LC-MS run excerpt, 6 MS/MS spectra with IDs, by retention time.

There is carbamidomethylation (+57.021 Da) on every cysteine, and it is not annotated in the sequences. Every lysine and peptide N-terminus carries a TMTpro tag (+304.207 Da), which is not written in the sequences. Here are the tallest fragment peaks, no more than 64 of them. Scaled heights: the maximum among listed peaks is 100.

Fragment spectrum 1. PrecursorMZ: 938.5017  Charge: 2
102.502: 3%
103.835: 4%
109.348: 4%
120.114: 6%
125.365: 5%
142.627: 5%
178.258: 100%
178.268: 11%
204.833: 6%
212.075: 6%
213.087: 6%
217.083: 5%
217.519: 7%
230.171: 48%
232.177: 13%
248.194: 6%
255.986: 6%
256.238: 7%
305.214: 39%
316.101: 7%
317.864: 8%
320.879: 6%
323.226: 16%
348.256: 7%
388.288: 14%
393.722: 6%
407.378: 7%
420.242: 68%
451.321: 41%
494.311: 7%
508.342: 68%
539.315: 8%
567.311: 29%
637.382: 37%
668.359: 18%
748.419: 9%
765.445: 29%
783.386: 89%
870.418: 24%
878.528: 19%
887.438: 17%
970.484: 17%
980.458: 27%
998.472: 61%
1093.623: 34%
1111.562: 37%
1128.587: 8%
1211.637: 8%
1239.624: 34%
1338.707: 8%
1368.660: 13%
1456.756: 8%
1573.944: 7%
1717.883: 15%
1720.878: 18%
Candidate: DFTDSQLQEGK
Match confidence: 99%
Backbone bonds with an ion: 10 of 10
From protein: Transgelin (Tagln, P37804)
Protein positions: 162-172
What each peak is: 783.386 is b4 | 508.342 is y2 | 420.242 is b1 | 998.472 is b6 | 451.321 is y1 | 305.214 is cleaved tag | 637.382 is y3 | 1111.562 is b7 | 1093.623 is y7 | 1239.624 is b8 | 567.311 is b2 | 765.445 is y4 | 980.458 is b6-H2O | 870.418 is b5 | 878.528 is y5 | 668.359 is b3 | 970.484 is a6 | 1368.660 is b9 | 748.419 is y4-NH3 | 539.315 is a2 | 1456.756 is y10 | 217.083 is TD internal

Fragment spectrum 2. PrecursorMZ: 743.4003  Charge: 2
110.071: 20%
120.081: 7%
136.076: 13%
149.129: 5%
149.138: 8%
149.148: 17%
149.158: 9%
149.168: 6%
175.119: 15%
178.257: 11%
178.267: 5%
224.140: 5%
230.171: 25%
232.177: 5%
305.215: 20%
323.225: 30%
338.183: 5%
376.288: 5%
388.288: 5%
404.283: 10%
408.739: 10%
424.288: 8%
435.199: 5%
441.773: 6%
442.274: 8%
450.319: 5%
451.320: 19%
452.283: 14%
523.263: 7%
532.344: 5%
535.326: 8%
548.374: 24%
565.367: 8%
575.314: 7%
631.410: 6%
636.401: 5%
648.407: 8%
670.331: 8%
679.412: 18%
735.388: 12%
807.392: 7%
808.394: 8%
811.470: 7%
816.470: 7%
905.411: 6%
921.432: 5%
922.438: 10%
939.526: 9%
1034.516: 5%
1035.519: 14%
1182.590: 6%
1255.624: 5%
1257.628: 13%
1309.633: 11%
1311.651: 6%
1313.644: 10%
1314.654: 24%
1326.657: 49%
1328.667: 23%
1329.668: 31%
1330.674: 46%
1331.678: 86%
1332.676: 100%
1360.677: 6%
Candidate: FLNHFANYR
Match confidence: 99%
Backbone bonds with an ion: 7 of 8
From protein: NADH dehydrogenase [ubiquinone] 1 alpha subcomplex subunit 9, mitochondrial (Ndufa9, Q9DC69)
Protein positions: 213-221
What each peak is: 110.071 is imm H | 305.215 is cleaved tag | 679.412 is b3 | 175.119 is y1 | 452.283 is b1 | 136.076 is imm Y | 408.739 is b4++ | 424.288 is a1 | 565.367 is b2 | 670.331 is y5 | 816.470 is b4 | 523.263 is y4 | 120.081 is imm F | 807.392 is y6 | 338.183 is y2 | 921.432 is y7 | 435.199 is y3-NH3 | 1034.516 is y8

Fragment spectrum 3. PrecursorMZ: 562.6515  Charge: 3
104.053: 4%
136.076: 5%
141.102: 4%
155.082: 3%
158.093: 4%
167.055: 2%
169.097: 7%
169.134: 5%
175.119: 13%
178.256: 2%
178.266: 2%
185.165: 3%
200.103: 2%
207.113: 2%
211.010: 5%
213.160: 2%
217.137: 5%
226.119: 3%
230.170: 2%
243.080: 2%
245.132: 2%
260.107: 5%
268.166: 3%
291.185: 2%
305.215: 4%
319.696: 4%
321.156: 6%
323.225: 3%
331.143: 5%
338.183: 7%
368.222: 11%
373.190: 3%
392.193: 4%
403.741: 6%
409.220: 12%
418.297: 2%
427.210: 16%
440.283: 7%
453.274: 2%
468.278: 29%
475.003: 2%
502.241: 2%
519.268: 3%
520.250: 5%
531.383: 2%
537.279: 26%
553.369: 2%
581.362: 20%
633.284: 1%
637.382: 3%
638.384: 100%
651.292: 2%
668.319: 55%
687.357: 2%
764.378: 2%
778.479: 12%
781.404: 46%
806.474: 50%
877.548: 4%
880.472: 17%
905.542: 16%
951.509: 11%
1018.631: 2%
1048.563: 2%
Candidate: YLGPAVLMQAYR
Match confidence: 99%
Backbone bonds with an ion: 11 of 11
From protein: Succinate dehydrogenase [ubiquinone] iron-sulfur subunit, mitochondrial (Sdhb, Q9CQA3)
Protein positions: 208-219
What each peak is: 638.384 is b3 | 668.319 is y5 | 806.474 is b5 | 781.404 is y6 | 468.278 is b1 | 537.279 is y4 | 581.362 is b2 | 880.472 is y7 | 905.542 is b6 | 175.119 is y1 | 778.479 is a5 | 409.220 is y3 | 951.509 is y8 | 440.283 is a1 | 338.183 is y2 | 169.097 is PA internal | 321.156 is y2-NH3 | 260.107 is MQ internal | 136.076 is imm Y | 520.250 is y4-NH3 | 331.143 is MQA internal | 217.137 is LM-CO internal | 877.548 is a6 | 305.215 is cleaved tag | 141.102 is PA-CO internal | 392.193 is y3-NH3 | 158.093 is y1-NH3 | 104.053 is imm M | 268.166 is LGP internal | 226.119 is GPA internal | 373.190 is LMQ internal | 155.082 is GP internal | 185.165 is VL-CO internal | 519.268 is y4-H2O | 1048.563 is y9 | 651.292 is y5-NH3 | 553.369 is a2 | 200.103 is QA internal | 1018.631 is b7 | 213.160 is VL internal | 245.132 is LM internal | 764.378 is y6-NH3

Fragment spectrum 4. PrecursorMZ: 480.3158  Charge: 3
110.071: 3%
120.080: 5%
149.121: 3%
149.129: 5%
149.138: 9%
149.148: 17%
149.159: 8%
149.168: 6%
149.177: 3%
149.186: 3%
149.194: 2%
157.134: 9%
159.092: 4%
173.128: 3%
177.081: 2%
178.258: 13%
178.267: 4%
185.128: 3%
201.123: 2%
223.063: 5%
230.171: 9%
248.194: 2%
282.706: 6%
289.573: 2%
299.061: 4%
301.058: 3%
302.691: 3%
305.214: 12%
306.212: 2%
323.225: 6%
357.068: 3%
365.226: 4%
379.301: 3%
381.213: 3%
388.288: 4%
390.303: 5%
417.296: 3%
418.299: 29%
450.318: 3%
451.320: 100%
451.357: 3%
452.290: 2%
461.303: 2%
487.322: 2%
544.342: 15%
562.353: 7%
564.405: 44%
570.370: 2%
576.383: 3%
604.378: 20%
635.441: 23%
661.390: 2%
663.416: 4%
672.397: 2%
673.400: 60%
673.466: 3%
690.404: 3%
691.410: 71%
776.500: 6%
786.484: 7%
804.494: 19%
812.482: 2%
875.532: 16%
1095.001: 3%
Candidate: LWSLALK
Match confidence: 99%
Backbone bonds with an ion: 6 of 6
From protein: Spectrin alpha chain, erythrocytic 1 (Spta1, P08032)
Protein positions: 247-253
What each peak is: 451.320 is y1 | 691.410 is b3 | 673.400 is b3-H2O | 564.405 is y2 | 418.299 is b1 | 635.441 is y3 | 604.378 is b2 | 804.494 is b4 | 875.532 is b5 | 305.214 is cleaved tag | 157.134 is LA-CO internal | 786.484 is b4-H2O | 776.500 is a4 | 282.706 is y2++ | 390.303 is a1 | 663.416 is a3 | 159.092 is imm W | 576.383 is a2 | 185.128 is LA internal | 173.128 is SL-CO internal | 201.123 is SL internal

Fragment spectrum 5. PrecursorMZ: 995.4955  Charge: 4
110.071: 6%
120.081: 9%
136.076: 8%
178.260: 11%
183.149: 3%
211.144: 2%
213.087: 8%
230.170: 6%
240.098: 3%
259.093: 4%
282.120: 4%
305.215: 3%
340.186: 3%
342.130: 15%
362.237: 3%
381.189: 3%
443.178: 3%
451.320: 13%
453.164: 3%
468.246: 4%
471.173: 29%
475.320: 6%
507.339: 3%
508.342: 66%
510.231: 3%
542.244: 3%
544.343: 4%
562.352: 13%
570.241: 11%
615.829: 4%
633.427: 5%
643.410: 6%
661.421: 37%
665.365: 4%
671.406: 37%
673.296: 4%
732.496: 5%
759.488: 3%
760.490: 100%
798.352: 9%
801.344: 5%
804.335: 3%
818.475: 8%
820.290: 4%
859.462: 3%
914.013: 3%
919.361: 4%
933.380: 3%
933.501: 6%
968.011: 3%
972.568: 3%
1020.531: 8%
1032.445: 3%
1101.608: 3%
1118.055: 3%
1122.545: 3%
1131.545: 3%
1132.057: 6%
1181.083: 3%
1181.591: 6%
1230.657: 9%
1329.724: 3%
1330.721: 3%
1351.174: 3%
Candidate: GLSVVPDEEVIDMYEGSHVPLEQMSDFYGK
Match confidence: 99%
Backbone bonds with an ion: 17 of 29
What each peak is: 760.490 is b5 | 508.342 is y2 | 661.421 is b4 | 671.406 is y3 | 471.173 is PDEE internal | 342.130 is PDE internal | 562.352 is b3 | 451.320 is y1 | 570.241 is PDEEV internal | 120.081 is imm F | 1230.657 is b9 | 818.475 is y4 | 213.087 is PD internal | 136.076 is imm Y | 1020.531 is y6 | 1181.591 is b19++ 13C | 110.071 is imm H | 1132.057 is b18++ 13C | 643.410 is b4-H2O | 475.320 is b2 | 933.501 is y5 | 732.496 is a5 | 633.427 is a4 | 468.246 is PLEQ internal | 544.343 is b3-H2O | 282.120 is GSH internal | 259.093 is EE internal | 305.215 is cleaved tag | 381.189 is GSHV internal | 340.186 is PLE internal | 1181.083 is b19++ | 1122.545 is b18-H2O++ | 183.149 is PL-CO internal | 1330.721 is b10 13C | 1131.545 is b18++ | 1329.724 is b10 | 1101.608 is b8 | 972.568 is b7 | 362.237 is b1 | 211.144 is PL internal

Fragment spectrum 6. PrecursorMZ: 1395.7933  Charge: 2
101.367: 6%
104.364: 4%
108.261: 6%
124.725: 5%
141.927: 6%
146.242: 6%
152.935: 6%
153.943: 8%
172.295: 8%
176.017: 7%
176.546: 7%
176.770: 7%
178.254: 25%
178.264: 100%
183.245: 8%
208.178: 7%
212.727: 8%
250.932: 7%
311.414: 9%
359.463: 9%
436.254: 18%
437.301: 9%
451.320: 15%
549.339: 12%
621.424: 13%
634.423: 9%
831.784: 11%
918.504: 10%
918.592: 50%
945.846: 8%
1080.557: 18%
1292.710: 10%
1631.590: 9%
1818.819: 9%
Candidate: MLISSEDVLHSWAVPSLGLK
Match confidence: 90%
Backbone bonds with an ion: 7 of 19
What each peak is: 918.592 is y6 | 436.254 is b1 | 1080.557 is b7 | 451.320 is y1 | 621.424 is y3 | 549.339 is b2 | 1292.710 is b9 | 634.423 is a3

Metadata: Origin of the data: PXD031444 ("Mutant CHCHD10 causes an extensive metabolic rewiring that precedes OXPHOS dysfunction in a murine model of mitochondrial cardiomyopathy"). Material from Mus musculus was analysed. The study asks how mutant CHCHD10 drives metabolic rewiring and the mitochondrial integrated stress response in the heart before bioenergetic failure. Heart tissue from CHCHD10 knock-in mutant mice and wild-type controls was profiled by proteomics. The protein sample was treated with trypsin for digestion. Fragment spectra were generated by HCD and measured on Orbitrap Fusion Lumos.